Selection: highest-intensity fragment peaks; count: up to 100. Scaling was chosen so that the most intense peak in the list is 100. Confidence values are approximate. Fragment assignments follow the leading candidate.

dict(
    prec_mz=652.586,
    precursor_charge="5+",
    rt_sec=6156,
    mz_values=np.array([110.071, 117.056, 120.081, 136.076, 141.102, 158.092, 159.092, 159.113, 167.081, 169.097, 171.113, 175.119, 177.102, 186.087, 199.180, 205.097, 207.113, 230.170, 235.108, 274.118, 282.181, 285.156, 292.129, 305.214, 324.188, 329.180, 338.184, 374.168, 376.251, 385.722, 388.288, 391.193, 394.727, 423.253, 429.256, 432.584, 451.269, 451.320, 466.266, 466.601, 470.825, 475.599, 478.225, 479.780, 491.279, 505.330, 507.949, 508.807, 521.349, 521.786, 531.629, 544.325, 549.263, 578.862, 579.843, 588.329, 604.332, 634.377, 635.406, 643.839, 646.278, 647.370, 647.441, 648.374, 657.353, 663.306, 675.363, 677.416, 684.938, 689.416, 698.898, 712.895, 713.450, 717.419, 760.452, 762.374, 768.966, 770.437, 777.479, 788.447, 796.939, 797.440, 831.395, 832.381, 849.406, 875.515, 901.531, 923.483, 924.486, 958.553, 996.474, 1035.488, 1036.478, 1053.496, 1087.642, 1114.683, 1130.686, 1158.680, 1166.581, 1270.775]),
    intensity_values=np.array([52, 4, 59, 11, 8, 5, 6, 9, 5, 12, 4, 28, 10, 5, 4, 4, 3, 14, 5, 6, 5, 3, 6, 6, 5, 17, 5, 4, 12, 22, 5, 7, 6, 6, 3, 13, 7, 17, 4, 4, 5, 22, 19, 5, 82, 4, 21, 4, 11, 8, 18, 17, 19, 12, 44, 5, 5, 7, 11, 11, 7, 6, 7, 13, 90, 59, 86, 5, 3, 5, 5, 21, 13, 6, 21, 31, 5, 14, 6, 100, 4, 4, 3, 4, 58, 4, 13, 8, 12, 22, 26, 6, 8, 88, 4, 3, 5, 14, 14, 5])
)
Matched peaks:
ion	m/z
imm H	110.07
int. PAI	282.18
int. QGV	285.16
intact tag	305.21
b9 3+	432.58
y1	451.32
y3 2+	470.83
b10 3+	475.60
b11 3+	507.95
b6 2+	508.81
y4 2+	521.35
b12 3+	531.63
b7 2+	544.33
y5 2+	578.86
b8 2+	579.84
y6 2+	635.41
b9 2+	648.37
y7 2+	684.94
b10 2+	712.90
y8 2+	713.45
y9-NH3 2+	768.97
y9 2+	777.48
b12 2+	796.94
b12 2+ isotope	797.44
b7	1087.64
a8	1130.69
b8	1158.68
First choice: (tmtpro)-RLEAELAAHEPAIQGVLDTGK(tmtpro)K(tmtpro) (99%)
Intensity explained: 23%
Bond coverage: 15 of 21
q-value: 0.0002
Species: Homo sapiens
Likely co-fragmented peptide: (tmtpro)-ADPSLLGFSVNASSER, charge 3, m/z 652.01; its peaks: y1 175.12, y3 391.19, y4 478.23, b2 491.28, y5 549.26, b3 588.33, y6 663.31, b4 675.36, y7 762.37, b5 788.45, y8 849.41, b6 901.53, b7 958.55, y9 996.47, y10 1053.50, y11 1166.58

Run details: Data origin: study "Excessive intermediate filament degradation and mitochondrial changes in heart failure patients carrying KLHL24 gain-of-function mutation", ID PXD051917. This one is from Homo sapiens. Proteolytic enzyme: trypsin. Instrument: Orbitrap Exploris 480; fragmentation: HCD.